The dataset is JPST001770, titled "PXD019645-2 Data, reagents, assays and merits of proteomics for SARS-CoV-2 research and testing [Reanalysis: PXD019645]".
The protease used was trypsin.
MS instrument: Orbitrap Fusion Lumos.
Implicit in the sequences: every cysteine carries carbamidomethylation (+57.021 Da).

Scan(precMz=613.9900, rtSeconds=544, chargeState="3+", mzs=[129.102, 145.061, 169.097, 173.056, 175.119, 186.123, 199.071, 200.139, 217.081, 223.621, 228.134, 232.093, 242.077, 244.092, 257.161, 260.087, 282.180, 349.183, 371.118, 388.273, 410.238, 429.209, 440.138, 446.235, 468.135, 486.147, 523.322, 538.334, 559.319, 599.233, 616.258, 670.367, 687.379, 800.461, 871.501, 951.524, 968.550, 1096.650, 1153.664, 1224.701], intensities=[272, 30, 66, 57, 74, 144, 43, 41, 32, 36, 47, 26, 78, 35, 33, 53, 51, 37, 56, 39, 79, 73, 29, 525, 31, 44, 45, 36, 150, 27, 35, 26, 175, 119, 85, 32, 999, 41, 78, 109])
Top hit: DGSENLAGKPALQIPSSR
Chance of being right: 99%
Not ruled out: n/a
Molecular formula: C77H130N24O28 | Calculated mass: 1838.9486 Da | Mass error: -0.3 ppm | Backbone bonds with an ion: 13 of 17 | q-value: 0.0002 | Neutral mass: 1838.948 Da | Order not shown by the fragments: D1-G2, E4-L6
Ion assignments: 175.119 [y1] | 349.183 [y3] | 446.235 [y4] | 223.621 [y4^2] | 559.319 [y5] | 687.379 [y6] | 800.461 [y7] | 871.501 [y8] | 968.550 [y9] | 1096.650 [y10] | 1153.664 [y11] | 1224.701 [y12] | 173.056 [b2] | 260.087 [b3] | 616.258 [b6] | 429.209 [y4-NH3] | 951.524 [y9-NH3] | 242.077 [b3-H2O] | 371.118 [b4-H2O] | 486.147 [b5-NH3] | 599.233 [b6-NH3] | 145.061 [a2] | 232.093 [a3] | 169.097 [int. PA] | 186.123 [int. GK] | 199.071 [int. SE-H2O] | 200.139 [int. NL-CO] | 217.081 [int. SE] | 228.134 [int. NL] | 244.092 [int. EN] | 257.161 [int. AGK] | 282.180 [int. PAL] | 410.238 [int. PALQ] | 523.322 [int. PALQI]